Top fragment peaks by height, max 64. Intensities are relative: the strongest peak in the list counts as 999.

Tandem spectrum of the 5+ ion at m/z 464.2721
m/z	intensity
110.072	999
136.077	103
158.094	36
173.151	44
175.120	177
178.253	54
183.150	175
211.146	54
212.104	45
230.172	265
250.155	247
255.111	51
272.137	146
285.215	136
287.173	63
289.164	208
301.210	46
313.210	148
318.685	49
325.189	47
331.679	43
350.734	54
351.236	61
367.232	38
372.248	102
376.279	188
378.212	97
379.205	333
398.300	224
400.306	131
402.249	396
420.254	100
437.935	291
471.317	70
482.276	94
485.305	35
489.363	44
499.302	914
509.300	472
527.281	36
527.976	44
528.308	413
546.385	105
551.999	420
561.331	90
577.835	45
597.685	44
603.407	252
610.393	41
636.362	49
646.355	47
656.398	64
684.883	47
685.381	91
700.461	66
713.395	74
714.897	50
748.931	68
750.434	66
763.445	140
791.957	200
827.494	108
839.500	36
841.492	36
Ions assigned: imm(H) (110.072) | y(4) (499.302) | b(10)+++ (509.300) | b(11)+++ (528.308) | y(3) (402.249) | b(8)+++ (437.935) | intact tag (230.172) | y(4)++ (250.155) | y(2) (289.164) | b(11)++ (791.957) | y(1) (175.120) | internal-PI-CO (183.150) | y(2)-NH3 (272.137) | b(10)++ (763.445) | b(2) (372.248) | b(6)++ (420.254) | y(4)-NH3 (482.276) | internal-PDK(tmt)D (685.381) | b(12)+++ (561.331) | b(3) (471.317) | b(8)++ (656.398) | internal-PI (211.146) | y(5)++ (318.685) | y(5) (636.362) | internal-PIN (325.189) | b(1) (301.210) | b(4)-NH3 (610.393) | y(1)-NH3 (158.094) | b(6) (839.500) | b(12)++ (841.492)
Sequences that fit:
  (tmt)-AAVRPDK(tmt)DVDGVHPINR, probability 99%
Modifications: a TMT 6/10/11-plex tag on the N-terminus and a TMT 6/10/11-plex tag on K7
Formula: C95[13C]8H171N29[15N]2O29
Theoretical neutral mass: 2316.3068 Da
Precursor mass error: +7.5 ppm
Share of listed intensity explained: 64%
Backbone bonds with an ion: 12 of 16
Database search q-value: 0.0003
Species: Desulfitobacterium hafniense
Specificity: one end was not made by the enzyme
Residues whose order the peaks leave open: R4-D6, K7-D8, V9-D10

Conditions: The sample derives from Desulfitobacterium hafniense DCB-2. Conditions of this sample: strain: DCB-2; material: cells; extract: OFF-Gel peptide fraction; fraction: 09. The protease here was trypsin. Spectra from Orbitrap Fusion Lumos, fragmentation method HCD.